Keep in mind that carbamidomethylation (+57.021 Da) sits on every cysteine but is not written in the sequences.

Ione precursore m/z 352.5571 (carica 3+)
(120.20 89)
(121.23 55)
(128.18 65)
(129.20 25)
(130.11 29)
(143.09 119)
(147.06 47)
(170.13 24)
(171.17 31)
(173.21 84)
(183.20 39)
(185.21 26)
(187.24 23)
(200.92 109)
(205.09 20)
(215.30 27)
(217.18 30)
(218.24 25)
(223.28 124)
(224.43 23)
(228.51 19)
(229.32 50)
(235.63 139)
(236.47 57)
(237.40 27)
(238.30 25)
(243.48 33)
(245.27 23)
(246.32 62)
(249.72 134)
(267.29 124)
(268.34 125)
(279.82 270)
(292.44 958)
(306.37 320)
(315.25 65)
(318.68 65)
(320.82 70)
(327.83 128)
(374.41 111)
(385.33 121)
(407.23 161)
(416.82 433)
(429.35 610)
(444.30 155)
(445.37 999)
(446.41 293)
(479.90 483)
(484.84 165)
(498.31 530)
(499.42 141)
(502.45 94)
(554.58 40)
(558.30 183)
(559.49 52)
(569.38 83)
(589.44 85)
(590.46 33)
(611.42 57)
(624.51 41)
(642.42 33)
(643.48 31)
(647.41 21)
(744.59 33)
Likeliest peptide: IRDILAQVK (85%)
Modifications: none | Chemical formula: C47H86N14O13 | Monoisotopic mass: 1054.6499 Da | Precursor error: -0.4 ppm | Share of listed intensity explained: 40% | Bonds covered: 6 of 8 | Measured neutral mass: 1054.649 Da
Ion assignments:
(120.20 89) unassigned
(121.23 55) unassigned
(128.18 65) unassigned
(129.20 25) unassigned
(130.11 29) unassigned
(143.09 119) unassigned
(147.06 47) y1
(170.13 24) unassigned
(171.17 31) unassigned
(173.21 84) unassigned
(183.20 39) unassigned
(185.21 26) unassigned
(187.24 23) unassigned
(200.92 109) unassigned
(205.09 20) unassigned
(215.30 27) unassigned
(217.18 30) unassigned
(218.24 25) unassigned
(223.28 124) y4++
(224.43 23) unassigned
(228.51 19) unassigned
(229.32 50) unassigned
(235.63 139) unassigned
(236.47 57) unassigned
(237.40 27) unassigned
(238.30 25) unassigned
(243.48 33) unassigned
(245.27 23) unassigned
(246.32 62) y2
(249.72 134) b4++
(267.29 124) unassigned
(268.34 125) unassigned
(279.82 270) y5++
(292.44 958) unassigned
(306.37 320) b5++
(315.25 65) unassigned
(318.68 65) unassigned
(320.82 70) unassigned
(327.83 128) unassigned
(374.41 111) y3
(385.33 121) b3
(407.23 161) unassigned
(416.82 433) unassigned
(429.35 610) unassigned
(444.30 155) unassigned
(445.37 999) y4
(446.41 293) y4 M+1
(479.90 483) unassigned
(484.84 165) unassigned
(498.31 530) b4
(499.42 141) b4 M+1
(502.45 94) unassigned
(554.58 40) unassigned
(558.30 183) y5
(559.49 52) y5 M+1
(569.38 83) unassigned
(589.44 85) unassigned
(590.46 33) unassigned
(611.42 57) b5
(624.51 41) unassigned
(642.42 33) unassigned
(643.48 31) unassigned
(647.41 21) unassigned
(744.59 33) unassigned

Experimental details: The digest was prepared with trypsin. The mass spectrometer used for acquisition was LTQ Orbitrap Velos. The fragment scans are low resolution (about ±0.5 m/z).